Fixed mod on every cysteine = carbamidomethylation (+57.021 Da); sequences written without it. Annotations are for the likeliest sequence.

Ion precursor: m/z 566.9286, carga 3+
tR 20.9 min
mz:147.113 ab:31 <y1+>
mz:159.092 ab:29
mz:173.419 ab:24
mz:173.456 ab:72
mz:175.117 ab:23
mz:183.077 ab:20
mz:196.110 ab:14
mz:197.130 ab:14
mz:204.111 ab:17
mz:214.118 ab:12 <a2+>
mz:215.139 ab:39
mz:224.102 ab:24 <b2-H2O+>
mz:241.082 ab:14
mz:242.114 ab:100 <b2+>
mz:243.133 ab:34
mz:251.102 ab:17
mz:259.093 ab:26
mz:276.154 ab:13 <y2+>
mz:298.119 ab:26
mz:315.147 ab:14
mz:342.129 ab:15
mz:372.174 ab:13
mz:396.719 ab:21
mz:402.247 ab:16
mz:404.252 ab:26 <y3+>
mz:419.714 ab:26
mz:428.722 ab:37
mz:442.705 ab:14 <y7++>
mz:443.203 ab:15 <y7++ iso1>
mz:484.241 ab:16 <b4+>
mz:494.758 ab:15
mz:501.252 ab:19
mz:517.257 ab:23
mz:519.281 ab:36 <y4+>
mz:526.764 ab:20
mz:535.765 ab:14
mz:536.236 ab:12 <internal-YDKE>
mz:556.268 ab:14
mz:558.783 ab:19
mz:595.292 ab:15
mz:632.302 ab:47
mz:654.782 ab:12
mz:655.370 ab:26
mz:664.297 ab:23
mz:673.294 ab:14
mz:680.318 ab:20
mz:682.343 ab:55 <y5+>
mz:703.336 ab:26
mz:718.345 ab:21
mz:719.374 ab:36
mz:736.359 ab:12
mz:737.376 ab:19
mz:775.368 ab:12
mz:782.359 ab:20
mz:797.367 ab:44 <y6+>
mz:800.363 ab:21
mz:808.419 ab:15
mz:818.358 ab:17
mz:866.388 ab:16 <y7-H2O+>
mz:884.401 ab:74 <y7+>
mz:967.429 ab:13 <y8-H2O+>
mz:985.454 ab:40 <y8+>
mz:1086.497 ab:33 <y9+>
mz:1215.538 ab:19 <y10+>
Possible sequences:
1. [Acetyl]-AQIEETTSDYDKEK, probability 90%
Mass error: +0.5 ppm
Bond coverage: 11 of 13

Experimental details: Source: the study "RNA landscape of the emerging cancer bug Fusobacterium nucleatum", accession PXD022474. The biological material was derived from Fusobacterium nucleatum subsp. nucleatum ATCC 23726. The study maps the RNA landscape of Fusobacterium nucleatum and tests the regulatory sRNA FoxI by proteomics. Total protein or outer membrane fractions were analysed from bacteria carrying an empty vector, a FoxI overexpression plasmid, or a plasmid expressing the mutant FoxI-3C, with a gel region of interest analysed. Sample conditions: strain: ATCC 23726. The proteins underwent trypsin digestion. Tandem mass spectra were obtained on Orbitrap Fusion by means of HCD fragmentation.